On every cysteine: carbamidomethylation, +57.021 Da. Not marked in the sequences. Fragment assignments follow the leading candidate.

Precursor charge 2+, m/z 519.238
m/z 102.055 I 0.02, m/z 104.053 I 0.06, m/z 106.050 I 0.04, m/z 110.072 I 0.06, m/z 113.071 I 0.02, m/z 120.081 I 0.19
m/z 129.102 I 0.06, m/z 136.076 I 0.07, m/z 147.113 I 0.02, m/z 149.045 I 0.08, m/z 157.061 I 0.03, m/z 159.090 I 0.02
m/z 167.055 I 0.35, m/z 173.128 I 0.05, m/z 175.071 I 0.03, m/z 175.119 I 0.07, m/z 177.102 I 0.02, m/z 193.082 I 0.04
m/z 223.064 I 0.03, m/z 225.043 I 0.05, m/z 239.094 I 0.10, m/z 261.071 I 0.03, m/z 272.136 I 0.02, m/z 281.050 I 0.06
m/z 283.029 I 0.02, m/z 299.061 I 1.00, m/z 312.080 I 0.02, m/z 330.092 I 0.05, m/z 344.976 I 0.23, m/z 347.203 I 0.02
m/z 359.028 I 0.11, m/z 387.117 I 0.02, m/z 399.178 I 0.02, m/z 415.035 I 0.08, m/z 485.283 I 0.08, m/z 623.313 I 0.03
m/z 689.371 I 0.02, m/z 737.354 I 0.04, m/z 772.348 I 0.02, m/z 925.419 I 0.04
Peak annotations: 106.050: y1 +S, 193.082: y2 +S, 399.178: b4, 175.071: y2-H2O, 177.102: a2, 102.055: immonium E, 110.072: immonium H, 120.081: immonium F
Best match: GFGHVEFASS
Chance of being right: 65%
Next best: none
Neutral mass: 1036.461 Da

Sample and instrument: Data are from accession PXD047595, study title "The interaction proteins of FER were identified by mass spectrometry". Taxon: Arabidopsis thaliana. The proteins were cleaved with trypsin. Fragmentation: HCD; instrument: Q Exactive Plus.